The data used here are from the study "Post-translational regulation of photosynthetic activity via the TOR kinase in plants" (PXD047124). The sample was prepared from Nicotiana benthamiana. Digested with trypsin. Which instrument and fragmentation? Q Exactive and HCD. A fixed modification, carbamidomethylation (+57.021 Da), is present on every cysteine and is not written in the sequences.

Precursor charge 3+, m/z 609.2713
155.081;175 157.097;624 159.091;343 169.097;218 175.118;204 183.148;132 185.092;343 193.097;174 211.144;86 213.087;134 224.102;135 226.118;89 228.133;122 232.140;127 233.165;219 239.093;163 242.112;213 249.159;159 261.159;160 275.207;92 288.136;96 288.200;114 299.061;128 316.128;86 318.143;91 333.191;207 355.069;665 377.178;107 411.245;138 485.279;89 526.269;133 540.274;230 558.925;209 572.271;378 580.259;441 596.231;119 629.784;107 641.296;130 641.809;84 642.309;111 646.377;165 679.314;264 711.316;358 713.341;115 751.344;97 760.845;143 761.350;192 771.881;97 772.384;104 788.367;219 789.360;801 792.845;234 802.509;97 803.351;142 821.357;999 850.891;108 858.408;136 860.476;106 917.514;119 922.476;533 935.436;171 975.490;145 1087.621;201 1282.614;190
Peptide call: SPGYYDGRYWTM[+15.9949]WK
Confidence: 90%
PTMs: oxidation on M12
Elemental formula: C86H112N20O23S
Monoisotopic mass: 1824.7930 Da
Precursor mass error: -0.5 ppm
Matched intensity: 47%
Bonds covered: 7 of 13
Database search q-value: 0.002
Ions assigned: 333.191 (y2), 572.271 (y8++), 629.784 (y9++), 711.316 (y10++), 792.845 (y11++), 821.357 (y12++), 580.259 (y13+++), 185.092 (b2), 242.112 (b3), 540.274 (y8-CH4SO++), 679.314 (y10-CH4SO++), 760.845 (y11-CH4SO++), 789.360 (y12-CH4SO++), 224.102 (b3-H2O), 157.097 (a2), 318.143 (int PGY), 596.231 (int PGYYD), 159.091 (immonium W), 761.350 (y11-CH4SO++ isotope)